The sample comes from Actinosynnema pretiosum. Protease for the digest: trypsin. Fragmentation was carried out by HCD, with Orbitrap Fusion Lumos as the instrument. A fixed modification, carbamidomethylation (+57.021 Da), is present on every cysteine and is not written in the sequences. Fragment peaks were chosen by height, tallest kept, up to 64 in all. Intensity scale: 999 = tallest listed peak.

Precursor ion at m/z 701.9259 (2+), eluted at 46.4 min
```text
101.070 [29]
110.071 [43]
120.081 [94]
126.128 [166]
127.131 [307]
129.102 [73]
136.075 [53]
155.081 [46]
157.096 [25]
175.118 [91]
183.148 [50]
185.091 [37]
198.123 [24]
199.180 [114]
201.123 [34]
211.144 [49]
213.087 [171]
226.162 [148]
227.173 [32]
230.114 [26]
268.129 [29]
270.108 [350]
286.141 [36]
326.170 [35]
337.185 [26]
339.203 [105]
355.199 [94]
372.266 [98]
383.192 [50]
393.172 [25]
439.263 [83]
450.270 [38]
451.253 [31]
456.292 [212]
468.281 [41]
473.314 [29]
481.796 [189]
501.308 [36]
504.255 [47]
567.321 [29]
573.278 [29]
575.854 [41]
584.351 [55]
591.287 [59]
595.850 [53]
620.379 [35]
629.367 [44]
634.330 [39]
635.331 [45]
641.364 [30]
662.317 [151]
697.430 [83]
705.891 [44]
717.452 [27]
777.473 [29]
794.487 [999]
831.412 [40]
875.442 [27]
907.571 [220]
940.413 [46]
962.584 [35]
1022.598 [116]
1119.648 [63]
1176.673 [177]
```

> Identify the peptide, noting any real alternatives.
LLGPDLPLQPLAR, probability 99%

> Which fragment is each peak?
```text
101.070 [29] Imm-Q
110.071 [43] ?
120.081 [94] ?
126.128 [166] ?
127.131 [307] ?
129.102 [73] ?
136.075 [53] ?
155.081 [46] int(GP)
157.096 [25] ?
175.118 [91] y1+
183.148 [50] int(LP-CO)
185.091 [37] int(PD-CO)
198.123 [24] ?
199.180 [114] a2+
201.123 [34] ?
211.144 [49] int(LP)
213.087 [171] int(PD)
226.162 [148] ?
227.173 [32] b2+
230.114 [26] ?
268.129 [29] ?
270.108 [350] int(GPD)
286.141 [36] ?
326.170 [35] int(PDL)
337.185 [26] ?
339.203 [105] int(PLQ)
355.199 [94] ?
372.266 [98] ?
383.192 [50] int(LGPD)
393.172 [25] ?
439.263 [83] y4-NH3+
450.270 [38] ?
451.253 [31] ?
456.292 [212] y4+
468.281 [41] ?
473.314 [29] ?
481.796 [189] ?
501.308 [36] ?
504.255 [47] ?
567.321 [29] y5-NH3+
573.278 [29] ?
575.854 [41] ?
584.351 [55] y5+
591.287 [59] ?
595.850 [53] ?
620.379 [35] int(PLQPLA)
629.367 [44] ?
634.330 [39] ?
635.331 [45] ?
641.364 [30] ?
662.317 [151] ?
697.430 [83] y6+
705.891 [44] ?
717.452 [27] ?
777.473 [29] ?
794.487 [999] y7+
831.412 [40] ?
875.442 [27] ?
907.571 [220] y8+
940.413 [46] ?
962.584 [35] ?
1022.598 [116] y9+
1119.648 [63] y10+
1176.673 [177] y11+
```